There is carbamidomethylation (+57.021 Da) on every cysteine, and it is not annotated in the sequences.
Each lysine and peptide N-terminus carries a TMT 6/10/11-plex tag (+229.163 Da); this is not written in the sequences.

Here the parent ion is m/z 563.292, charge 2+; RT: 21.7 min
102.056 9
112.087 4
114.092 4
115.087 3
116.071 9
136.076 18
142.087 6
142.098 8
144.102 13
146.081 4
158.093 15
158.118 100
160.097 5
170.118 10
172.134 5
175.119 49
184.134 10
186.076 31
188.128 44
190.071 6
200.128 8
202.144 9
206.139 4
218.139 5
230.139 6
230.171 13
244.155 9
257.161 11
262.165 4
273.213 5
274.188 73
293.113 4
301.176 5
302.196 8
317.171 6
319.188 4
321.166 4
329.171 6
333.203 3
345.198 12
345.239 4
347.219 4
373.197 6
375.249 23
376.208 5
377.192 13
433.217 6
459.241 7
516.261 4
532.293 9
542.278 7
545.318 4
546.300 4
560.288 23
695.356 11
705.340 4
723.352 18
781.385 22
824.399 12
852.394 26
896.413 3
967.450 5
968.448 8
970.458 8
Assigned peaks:
mz,ion
175.119,y1 +R
274.188,y2 +V
781.385,y7
345.198,b1 +D
459.241,b3 +GG
560.288,b4 +T
723.352,b5 +Y
852.394,b6 +E
158.093,y1-NH3
257.161,y2-NH3
542.278,b4-H2O
705.340,b5-H2O
532.293,a4
695.356,a5
824.399,a6
102.056,imm. E
112.087,imm. R-NH3
136.076,imm. Y
230.171,cleaved tag
Peptide candidates: {"DGGTYEVR": 0.99}
PTMs: only the fixed ones; Intensity explained: 43%; Bonds covered: 6 of 7; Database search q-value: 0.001; Organism: Mus musculus

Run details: Taxon: Mus musculus. Conditions of this sample: strain: C57BL/6 background; material: tibialis anterior muscle; health: mixed: healthy and Duchenne muscular dystrophy models; time: 16 weeks of age; multiplexed genotypes: wild type, mdx, mdx52 (3 mice each); fraction: IEF fraction 29. The proteins had been digested by trypsin. Instrument and fragmentation method: Q Exactive, HCD.